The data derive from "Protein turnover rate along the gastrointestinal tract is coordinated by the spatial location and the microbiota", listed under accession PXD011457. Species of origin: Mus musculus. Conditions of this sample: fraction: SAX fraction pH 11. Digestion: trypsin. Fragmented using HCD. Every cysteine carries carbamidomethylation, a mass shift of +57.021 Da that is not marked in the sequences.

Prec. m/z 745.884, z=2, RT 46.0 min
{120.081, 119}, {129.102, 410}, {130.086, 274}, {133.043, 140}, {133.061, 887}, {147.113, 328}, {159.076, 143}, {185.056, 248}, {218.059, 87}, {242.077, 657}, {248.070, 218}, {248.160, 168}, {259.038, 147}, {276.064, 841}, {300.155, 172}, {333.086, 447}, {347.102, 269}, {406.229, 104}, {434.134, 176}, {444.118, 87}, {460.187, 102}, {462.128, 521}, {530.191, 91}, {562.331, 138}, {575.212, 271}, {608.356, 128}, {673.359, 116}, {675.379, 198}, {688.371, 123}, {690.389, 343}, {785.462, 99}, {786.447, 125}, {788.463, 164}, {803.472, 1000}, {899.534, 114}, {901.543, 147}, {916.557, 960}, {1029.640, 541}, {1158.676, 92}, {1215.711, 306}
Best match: DCGELILQRGTTK
Estimated confidence: 0.99
PTMs: only the fixed ones
Molecular formula: C61H107N19O22S
Monoisotopic mass: 1489.7559 Da
Backbone bonds with an ion: 11 of 12
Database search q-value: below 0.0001
Source protein: Serine hydrolase-like protein (Serhl, Q9EPB5)
Residues: 184-196
Taxon: Mus musculus
Observed mass: 1489.753 Da
Stretches of unproven order: G10-T11
Annotation:
y1	147.113
y2	248.160
y4	406.229
y5	562.331
y6	690.389
y7	803.472
y8	916.557
y9	1029.640
y10	1158.676
y11	1215.711
y11 2+	608.356
y12 2+	688.371
b2	276.064
b3	333.086
b4	462.128
b5	575.212
y1-H2O	129.102
y1-NH3	130.086
y6-NH3	673.359
y7-H2O	785.462
y7-NH3	786.447
y8-NH3	899.534
b4-H2O	444.118
a2	248.070
a4	434.134
int. GT	159.076
int. CG	218.059
int. GEL	300.155
int. CGE	347.102
int. CGEL	460.187
imm. C(cam)	133.043